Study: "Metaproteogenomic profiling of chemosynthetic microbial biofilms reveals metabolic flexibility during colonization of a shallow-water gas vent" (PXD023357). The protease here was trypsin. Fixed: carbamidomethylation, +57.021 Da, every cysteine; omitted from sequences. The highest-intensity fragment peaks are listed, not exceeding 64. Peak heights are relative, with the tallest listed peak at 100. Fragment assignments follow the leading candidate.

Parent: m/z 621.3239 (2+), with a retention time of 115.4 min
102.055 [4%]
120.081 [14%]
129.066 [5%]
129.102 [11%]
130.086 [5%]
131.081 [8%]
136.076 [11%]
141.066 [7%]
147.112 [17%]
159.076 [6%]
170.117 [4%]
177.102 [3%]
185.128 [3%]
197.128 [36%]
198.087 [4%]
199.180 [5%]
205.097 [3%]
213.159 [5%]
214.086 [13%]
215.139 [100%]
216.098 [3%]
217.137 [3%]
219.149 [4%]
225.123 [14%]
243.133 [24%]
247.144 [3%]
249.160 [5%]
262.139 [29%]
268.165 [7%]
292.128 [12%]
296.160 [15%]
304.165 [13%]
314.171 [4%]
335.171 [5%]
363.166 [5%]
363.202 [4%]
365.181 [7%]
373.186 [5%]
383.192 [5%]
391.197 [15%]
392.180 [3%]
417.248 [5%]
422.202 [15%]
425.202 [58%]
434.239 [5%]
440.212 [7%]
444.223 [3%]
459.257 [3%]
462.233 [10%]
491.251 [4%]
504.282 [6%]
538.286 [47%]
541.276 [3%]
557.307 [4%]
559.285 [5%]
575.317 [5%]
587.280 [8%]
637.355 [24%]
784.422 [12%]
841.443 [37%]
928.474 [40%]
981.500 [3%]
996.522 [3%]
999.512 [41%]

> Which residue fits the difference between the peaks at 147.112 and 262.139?
A difference of 115.027 is observed; it matches aspartate (D), residue mass 115.027.

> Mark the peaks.
102.055: a(1)+ | 120.081: F immonium | 129.102: y(1)-H2O+ | 130.086: y(1)-NH3+ | 131.081: int(AS-CO) | 136.076: Y immonium | 141.066: int(AS-H2O) | 147.112: y(1)+ | 159.076: int(AS) | 177.102: int(GF-CO) | 185.128: int(LA) | 198.087: int(ASG-H2O) | 205.097: int(GF) | 213.159: int(VI) | 215.139: a(2)+ | 216.098: int(ASG) | 219.149: int(FV-CO) | 225.123: b(2)-H2O+ | 243.133: b(2)+ | 247.144: int(FV) | 262.139: y(2)+ | 292.128: int(SGF) | 296.160: b(3)-H2O+ | 304.165: int(GFV) | 314.171: b(3)+ | 363.166: int(ASGF) | 383.192: b(4)-H2O+ | 391.197: int(SGFV) | 392.180: int(IYD) | 417.248: int(GFVI) | 425.202: y(3)+ | 440.212: b(5)-H2O+ | 491.251: y(9)-H2O++ | 538.286: y(4)+ | 587.280: b(6)-H2O+ | 637.355: y(5)+ | 784.422: y(6)+ | 841.443: y(7)+ | 928.474: y(8)+ | 981.500: y(9)-H2O+ | 999.512: y(9)+

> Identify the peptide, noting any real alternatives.
ELASGFVIYDK
Probability: 0.99

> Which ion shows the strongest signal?
m/z 215.139 is due to a(2)+, that is, the first 2 residues (EL), charge 1+, minus CO.

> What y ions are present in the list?
y1, y2, y3, y4, y5, y6, y7, y8 and y9.

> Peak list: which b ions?
b2 and b3.

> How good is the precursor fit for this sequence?
Error in ppm: -0.6 (calculated m/z 621.3243).